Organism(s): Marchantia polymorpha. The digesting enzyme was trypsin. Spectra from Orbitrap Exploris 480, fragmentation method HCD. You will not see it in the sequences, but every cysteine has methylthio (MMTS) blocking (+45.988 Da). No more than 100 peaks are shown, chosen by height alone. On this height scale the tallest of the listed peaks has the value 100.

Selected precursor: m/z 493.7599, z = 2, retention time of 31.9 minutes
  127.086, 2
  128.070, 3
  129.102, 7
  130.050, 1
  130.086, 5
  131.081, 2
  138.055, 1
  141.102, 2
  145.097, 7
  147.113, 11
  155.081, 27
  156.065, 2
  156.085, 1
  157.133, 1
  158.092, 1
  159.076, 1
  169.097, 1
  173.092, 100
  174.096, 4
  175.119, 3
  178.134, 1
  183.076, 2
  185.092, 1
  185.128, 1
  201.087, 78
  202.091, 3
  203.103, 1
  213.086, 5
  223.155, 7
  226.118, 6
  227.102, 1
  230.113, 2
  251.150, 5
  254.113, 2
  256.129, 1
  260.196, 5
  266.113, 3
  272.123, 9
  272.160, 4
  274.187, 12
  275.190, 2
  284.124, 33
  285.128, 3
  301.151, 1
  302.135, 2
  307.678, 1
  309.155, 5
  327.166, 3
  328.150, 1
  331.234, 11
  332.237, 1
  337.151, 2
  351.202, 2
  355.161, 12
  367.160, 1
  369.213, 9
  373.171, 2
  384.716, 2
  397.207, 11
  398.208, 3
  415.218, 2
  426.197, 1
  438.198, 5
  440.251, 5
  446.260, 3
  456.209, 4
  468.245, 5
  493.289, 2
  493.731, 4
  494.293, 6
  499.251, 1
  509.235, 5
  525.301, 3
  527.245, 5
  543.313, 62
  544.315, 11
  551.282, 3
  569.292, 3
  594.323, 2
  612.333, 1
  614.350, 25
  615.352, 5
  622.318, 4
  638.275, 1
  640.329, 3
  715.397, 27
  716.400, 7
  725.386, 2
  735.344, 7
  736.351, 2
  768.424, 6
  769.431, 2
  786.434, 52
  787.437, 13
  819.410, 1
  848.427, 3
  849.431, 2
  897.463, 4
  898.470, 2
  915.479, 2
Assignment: AEATAPDAIK (very high, 99%)
Mods: none
Calculated mass: 985.5080 Da
Precursor mass error: -2.8 ppm
From protein: Uncharacterized protein (AXG93_1923s1170, A0A176VE23)
Precursor neutral mass: 985.505 Da
Order not shown by the fragments: none
Interpreted peaks: 129.102 y1-H2O, 130.086 y1-NH3, 141.102 internal-AP-CO, 147.113 y1, 157.133 internal-AI-CO, 169.097 internal-AP, 173.092 a2, 174.096 a2 13C, 183.076 b2-H2O, 185.092 internal-PD-CO, 185.128 internal-AI, 201.087 b2, 202.091 b2 13C, 213.086 internal-PD, 254.113 b3-H2O, 260.196 y2, 272.123 b3, 272.160 y5^2, 284.124 internal-APD, 285.128 internal-APD 13C, 302.135 internal-EAT, 307.678 y6^2, 331.234 y3, 332.237 y3 13C, 355.161 b4-H2O, 373.171 b4, 384.716 y8-H2O^2, 397.207 internal-PDAI, 398.208 internal-PDAI 13C, 426.197 b5-H2O, 446.260 y4, 525.301 y5-H2O, 543.313 y5, 544.315 y5 13C, 614.350 y6, 615.352 y6 13C, 638.275 b7-H2O, 715.397 y7, 716.400 y7 13C, 768.424 y8-H2O, 769.431 y8-H2O 13C, 786.434 y8, 787.437 y8 13C, 897.463 y9-H2O, 898.470 y9-H2O 13C, 915.479 y9